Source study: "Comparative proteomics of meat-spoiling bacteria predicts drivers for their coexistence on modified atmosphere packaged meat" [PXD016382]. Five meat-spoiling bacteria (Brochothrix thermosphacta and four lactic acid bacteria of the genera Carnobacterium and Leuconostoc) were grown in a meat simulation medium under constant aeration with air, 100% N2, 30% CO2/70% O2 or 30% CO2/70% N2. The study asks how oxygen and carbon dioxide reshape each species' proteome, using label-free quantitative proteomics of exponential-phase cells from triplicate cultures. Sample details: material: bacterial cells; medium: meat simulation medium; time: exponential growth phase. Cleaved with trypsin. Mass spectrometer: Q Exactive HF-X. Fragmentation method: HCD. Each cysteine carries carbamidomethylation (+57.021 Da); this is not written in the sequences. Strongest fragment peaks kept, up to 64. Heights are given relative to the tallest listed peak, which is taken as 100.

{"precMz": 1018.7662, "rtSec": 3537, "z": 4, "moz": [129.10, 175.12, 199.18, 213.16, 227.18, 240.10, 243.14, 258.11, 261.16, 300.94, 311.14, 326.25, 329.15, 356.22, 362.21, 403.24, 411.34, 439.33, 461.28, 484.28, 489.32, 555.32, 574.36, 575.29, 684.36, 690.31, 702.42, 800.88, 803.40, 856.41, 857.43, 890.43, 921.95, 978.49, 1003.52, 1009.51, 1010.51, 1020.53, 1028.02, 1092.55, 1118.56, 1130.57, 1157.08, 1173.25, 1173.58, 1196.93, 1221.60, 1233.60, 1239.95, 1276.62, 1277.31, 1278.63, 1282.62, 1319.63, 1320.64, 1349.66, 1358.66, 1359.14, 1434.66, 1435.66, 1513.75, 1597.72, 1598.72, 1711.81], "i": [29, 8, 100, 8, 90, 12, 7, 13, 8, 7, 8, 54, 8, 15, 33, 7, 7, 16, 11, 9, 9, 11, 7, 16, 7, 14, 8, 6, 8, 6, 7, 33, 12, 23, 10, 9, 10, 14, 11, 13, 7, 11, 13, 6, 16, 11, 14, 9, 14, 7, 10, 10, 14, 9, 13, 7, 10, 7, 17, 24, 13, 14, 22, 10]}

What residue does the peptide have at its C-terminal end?
Lysine, written K.

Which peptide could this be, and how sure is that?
{"LIEQAESFKPTICLEEEVLELNHTDDGCVQLVTNK": 0.99}

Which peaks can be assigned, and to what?
261.16: y2, 362.21: y3, 461.28: y4, 574.36: y5, 702.42: y6, 1349.66: y12, 800.88: y14^2+, 857.43: y15^2+, 921.95: y16^2+, 978.49: y17^2+, 1028.02: y18^2+, 1092.55: y19^2+, 1157.08: y20^2+, 1221.60: y21^2+, 1513.75: y26^2+, 1173.25: y30^3+, 1196.93: y31^3+, 1282.62: y33^3+, 227.18: b2, 356.22: b3, 484.28: b4, 555.32: b5, 684.36: b6, 1009.51: b17^2+, 129.10: y1-18, 199.18: a2, 213.16: int VL, 240.10: int EQ-18, 243.14: int IE, 258.11: int EQ, 311.14: int EQA-18, 329.15: int EQA, 1173.58: y30^3+ 13C
Apparently also in the isolation window: LIVLYDSNDISLDGDLDR/2 at m/z 1018.53, with 175.12: y1, 326.25: b3, 403.24: y3, 439.33: b4, 575.29: y5, 690.31: y6, 803.40: y7, 890.43: y8, 1003.52: y9, 1319.63: y12, 1434.66: y13, 1597.72: y14